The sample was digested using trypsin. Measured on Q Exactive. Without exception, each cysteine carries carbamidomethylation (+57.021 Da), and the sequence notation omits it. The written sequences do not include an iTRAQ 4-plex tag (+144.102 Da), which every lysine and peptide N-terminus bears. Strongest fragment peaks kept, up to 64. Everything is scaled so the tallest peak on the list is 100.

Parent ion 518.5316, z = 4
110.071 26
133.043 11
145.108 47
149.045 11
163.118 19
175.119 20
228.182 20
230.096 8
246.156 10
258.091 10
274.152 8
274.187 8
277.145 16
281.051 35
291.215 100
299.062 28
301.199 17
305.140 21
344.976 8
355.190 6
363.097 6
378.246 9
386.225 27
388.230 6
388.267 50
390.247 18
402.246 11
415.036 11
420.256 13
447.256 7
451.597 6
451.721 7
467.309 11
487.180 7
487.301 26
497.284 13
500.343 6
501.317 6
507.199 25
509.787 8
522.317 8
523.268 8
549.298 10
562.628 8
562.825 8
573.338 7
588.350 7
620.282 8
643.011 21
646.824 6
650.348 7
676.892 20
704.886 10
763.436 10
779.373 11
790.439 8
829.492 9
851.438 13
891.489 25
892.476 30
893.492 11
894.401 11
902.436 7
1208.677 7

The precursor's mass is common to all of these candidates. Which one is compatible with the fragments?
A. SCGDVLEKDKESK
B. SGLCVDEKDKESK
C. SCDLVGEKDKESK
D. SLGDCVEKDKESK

Option: C; peptide: SCDLVGEKDKESK.

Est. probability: 0.90
Assigned peaks:
291.215 y1 +K
378.246 y2 +S
390.247 y4++ +KE
676.892 y8++
451.597 y8+++
522.317 y10+++ +LV
507.199 b3 +SCD
620.282 b4 +L
646.824 b9++
274.187 y1-NH3
133.043 imm(C(cam))
145.108 intact tag